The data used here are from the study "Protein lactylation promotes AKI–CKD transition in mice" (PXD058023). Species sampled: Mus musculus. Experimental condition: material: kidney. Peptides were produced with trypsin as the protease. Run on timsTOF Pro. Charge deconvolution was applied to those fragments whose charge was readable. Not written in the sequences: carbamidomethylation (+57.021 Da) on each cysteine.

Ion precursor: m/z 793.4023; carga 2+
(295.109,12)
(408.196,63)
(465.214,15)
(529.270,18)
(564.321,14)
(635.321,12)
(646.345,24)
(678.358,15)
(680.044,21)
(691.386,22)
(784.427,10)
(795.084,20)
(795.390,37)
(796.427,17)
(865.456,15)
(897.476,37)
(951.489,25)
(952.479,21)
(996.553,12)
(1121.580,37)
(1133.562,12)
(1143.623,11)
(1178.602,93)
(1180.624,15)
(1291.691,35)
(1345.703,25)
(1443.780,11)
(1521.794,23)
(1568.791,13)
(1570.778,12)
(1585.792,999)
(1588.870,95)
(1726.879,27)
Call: M[Oxidation]FIGGLSWDTTK[hydroxyisobutyryl]K
Estimated confidence: 35%
Alternatives: none in contention
Observed mass: 1584.790 Da
Marked peaks:
295.109	b(2)
408.196	b(3)
465.214	b(4)
635.321	b(6)
646.345	y(11)++
678.358	y(5)
951.489	y(7)
1121.580	y(9)
1178.602	y(10)
1291.691	y(11)
1585.792	precursor